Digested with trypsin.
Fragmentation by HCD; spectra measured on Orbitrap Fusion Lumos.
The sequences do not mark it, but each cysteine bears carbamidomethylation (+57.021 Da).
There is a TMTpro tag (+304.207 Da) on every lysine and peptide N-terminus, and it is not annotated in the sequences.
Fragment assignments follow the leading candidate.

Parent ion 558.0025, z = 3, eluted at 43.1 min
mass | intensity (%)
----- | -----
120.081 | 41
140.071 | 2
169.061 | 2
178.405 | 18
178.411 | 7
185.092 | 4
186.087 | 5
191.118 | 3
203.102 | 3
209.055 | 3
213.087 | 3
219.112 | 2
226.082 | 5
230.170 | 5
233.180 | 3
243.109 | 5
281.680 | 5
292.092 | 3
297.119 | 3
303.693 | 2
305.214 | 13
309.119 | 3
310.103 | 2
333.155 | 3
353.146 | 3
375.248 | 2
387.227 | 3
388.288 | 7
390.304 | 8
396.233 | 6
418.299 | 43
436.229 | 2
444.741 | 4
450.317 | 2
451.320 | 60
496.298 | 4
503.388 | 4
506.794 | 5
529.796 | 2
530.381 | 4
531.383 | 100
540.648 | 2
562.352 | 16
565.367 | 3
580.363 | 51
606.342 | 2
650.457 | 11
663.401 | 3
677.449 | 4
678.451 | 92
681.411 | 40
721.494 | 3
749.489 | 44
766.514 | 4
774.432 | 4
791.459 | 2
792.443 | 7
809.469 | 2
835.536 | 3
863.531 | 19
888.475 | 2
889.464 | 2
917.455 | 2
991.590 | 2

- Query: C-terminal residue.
  K = lysine.

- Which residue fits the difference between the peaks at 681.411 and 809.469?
  gap=128.058; residue=glutamine (Q); residue mass=128.059

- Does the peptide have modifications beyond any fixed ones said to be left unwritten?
  Negative.

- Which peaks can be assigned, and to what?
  [(451.320, "y1 +K"), (580.363, "y2 +E"), (681.411, "y3 +T"), (809.469, "y4 +Q"), (418.299, "b1 +L"), (531.383, "b2 +L"), (678.451, "b3 +F"), (749.489, "b4 +A"), (863.531, "b5 +N"), (991.590, "b6 +Q"), (562.352, "y2-H2O"), (281.680, "y2-H2O^2+"), (663.401, "y3-H2O"), (791.459, "y4-H2O"), (792.443, "y4-NH3"), (396.233, "y4-H2O^2+"), (390.304, "a1"), (503.388, "a2"), (650.457, "a3"), (721.494, "a4"), (835.536, "a5"), (186.087, "internal AN"), (191.118, "internal FA-CO"), (219.112, "internal FA"), (243.109, "internal NQ"), (333.155, "internal FAN"), (120.081, "imm. F"), (305.214, "cleaved tag")]

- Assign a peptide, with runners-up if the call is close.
  LLFANQTEK, probability 0.99